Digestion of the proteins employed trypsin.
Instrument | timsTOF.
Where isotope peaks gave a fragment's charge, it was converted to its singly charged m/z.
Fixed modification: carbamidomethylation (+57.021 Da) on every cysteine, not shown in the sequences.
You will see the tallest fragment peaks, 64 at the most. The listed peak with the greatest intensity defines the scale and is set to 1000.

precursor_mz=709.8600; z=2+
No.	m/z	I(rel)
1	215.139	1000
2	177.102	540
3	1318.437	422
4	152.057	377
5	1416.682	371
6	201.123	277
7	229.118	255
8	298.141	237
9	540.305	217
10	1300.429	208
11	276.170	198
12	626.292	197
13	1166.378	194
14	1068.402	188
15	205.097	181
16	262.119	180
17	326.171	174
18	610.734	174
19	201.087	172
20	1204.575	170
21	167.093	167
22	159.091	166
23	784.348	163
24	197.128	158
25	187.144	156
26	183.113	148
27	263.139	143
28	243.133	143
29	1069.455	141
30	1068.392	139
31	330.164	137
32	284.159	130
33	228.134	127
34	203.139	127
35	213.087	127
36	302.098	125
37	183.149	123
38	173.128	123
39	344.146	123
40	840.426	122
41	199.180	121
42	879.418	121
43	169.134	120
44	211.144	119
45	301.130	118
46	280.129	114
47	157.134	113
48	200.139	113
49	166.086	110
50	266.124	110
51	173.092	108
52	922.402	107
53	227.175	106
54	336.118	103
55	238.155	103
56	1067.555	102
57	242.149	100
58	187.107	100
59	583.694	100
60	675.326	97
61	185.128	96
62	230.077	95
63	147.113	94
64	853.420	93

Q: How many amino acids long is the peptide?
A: 12 residues in total.

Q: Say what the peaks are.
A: y2 (215.139), y3 (330.164), y5 (540.305), y7 (840.426), y9 (1067.555), b2 (205.097), b7 (879.418), b10 (1204.575), y2-H2O (197.128), a2 (177.102), PLD internal (326.171)

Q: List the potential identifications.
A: GFFNIYHPLDPV
Match probability: 0.99

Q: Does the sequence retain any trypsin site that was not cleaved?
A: Count: 0.

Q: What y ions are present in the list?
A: y2, y3, y5, y7 and y9.